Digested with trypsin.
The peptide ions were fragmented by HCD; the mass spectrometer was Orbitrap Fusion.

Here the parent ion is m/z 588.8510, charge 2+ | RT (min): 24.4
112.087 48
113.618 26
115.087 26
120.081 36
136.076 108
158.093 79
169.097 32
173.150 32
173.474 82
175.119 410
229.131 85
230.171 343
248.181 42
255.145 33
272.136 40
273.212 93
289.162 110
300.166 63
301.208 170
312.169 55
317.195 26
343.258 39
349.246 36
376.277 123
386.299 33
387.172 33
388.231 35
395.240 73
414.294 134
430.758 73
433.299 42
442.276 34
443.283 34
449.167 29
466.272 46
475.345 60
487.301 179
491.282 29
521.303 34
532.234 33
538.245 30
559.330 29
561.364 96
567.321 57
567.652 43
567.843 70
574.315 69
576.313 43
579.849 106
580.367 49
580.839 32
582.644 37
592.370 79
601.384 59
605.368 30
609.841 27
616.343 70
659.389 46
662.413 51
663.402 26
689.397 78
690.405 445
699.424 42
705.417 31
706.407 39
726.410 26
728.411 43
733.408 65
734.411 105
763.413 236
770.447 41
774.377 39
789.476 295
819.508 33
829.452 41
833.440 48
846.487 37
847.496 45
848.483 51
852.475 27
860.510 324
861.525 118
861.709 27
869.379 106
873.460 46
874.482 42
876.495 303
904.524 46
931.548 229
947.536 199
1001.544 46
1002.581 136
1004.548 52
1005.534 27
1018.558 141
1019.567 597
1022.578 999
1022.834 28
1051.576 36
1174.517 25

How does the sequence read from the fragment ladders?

Charge 2+ and m/z 588.8510 put the neutral mass of the precursor at 1175.687 Da.

y ladder as read from the C-terminus, with water plus a proton (19.018) as the base:
y1 175.119: +156.101 = R
y3 317.195: +142.076 = possibly A + A
y4 388.231: +71.036 = A
y5 487.301: +99.070 = V
y6 616.343: +129.042 = E
y7 763.413: +147.070 = F
y8 876.495: +113.082 = L/I
Intact peptide (MH+) less the final y ion: 300.20 = A with the terminal +229.16

b ions in order from the N-terminus, measured from a proton (1.007):
b1 301.208: +300.201 = A with the terminal +229.16
b2 414.294: +113.086 = L/I
b3 561.364: +147.070 = F
b4 690.405: +129.041 = E
b5 789.476: +99.071 = V
b6 860.510: +71.034 = A
b7 931.548: +71.038 = A
b8 1002.581: +71.033 = A
Interval from the last b ion to the full peptide (MH+ less H2O): 156.10 = R

Record: peptide (+229.16)-ALFEVAAAR, matched; mass 1175.687 Da, calculated. These steps cannot tell L from I.

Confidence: 0.99
Marked peaks: 175.119: y1 +R | 317.195: y3 +AA | 388.231: y4 +A | 487.301: y5 +V | 616.343: y6 +E | 763.413: y7 +F | 876.495: y8 +L | 301.208: b1 +(+229.16)-A | 414.294: b2 +L | 561.364: b3 +F | 690.405: b4 +E | 789.476: b5 +V | 860.510: b6 +A | 931.548: b7 +A | 1002.581: b8 +A | 158.093: y1-NH3 | 229.131: y2-NH3 | 300.166: y3-NH3 | 273.212: a1 | 386.299: a2 | 662.413: a4 | 579.849: p-H2O^2 | 112.087: R-NH3 immonium | 120.081: F immonium | 230.171: intact tag